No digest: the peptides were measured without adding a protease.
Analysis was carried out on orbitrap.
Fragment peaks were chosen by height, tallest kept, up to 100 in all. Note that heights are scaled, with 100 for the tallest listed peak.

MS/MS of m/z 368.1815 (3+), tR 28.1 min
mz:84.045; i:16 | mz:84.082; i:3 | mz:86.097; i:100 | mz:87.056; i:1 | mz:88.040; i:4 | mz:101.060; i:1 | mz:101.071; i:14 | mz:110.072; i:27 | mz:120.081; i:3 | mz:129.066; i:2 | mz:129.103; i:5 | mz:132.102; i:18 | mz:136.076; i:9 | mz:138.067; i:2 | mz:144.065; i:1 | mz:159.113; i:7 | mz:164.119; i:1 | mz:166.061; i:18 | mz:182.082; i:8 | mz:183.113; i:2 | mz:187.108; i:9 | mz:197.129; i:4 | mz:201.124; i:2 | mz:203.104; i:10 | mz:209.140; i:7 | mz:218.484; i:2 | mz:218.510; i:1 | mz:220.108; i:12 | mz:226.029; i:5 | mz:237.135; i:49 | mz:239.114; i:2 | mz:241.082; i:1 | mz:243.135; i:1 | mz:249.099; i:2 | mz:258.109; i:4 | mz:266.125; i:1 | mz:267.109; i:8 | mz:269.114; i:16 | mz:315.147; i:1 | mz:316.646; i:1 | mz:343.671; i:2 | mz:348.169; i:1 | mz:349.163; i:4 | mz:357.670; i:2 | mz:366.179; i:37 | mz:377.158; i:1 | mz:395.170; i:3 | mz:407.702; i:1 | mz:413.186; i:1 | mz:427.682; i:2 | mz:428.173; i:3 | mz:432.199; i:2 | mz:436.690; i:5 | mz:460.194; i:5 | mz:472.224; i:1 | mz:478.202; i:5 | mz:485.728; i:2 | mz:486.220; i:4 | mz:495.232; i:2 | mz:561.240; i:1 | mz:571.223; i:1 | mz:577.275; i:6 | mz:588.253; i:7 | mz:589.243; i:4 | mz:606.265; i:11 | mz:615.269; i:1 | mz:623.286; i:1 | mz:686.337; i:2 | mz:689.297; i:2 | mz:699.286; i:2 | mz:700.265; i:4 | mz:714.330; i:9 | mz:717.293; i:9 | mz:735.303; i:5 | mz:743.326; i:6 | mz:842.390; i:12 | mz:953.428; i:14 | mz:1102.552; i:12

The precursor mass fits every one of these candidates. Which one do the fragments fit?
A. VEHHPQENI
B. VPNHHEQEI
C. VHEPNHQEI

Answer: C (VHEPNHQEI). Matched b and y ions by option: 3 for A, 6 for B and 8 for C.

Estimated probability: 0.99
Peak labels: 84.045 imm. E-H2O, 86.097 imm. L/I, 87.056 imm. N, 101.071 imm. Q, 110.072 imm. H, 132.102 y1, 209.140 a2, 237.135 b2, 239.114 HE-CO internal, 243.135 y2-H2O, 249.099 HE-H2O internal, 258.109 QE internal, 266.125 HQ internal, 267.109 HE internal, 348.169 b3-H2O, 349.163 PNH internal, 357.670 b6++, 366.179 b3, 377.158 HQE-H2O internal, 395.170 HQE internal, 413.186 b7-NH3++, 478.202 HEPN internal, 486.220 b8++, 577.275 b5, 606.265 PNHQE internal, 623.286 y5-NH3, 686.337 a6, 714.330 b6, 842.390 b7, 953.428 b8-H2O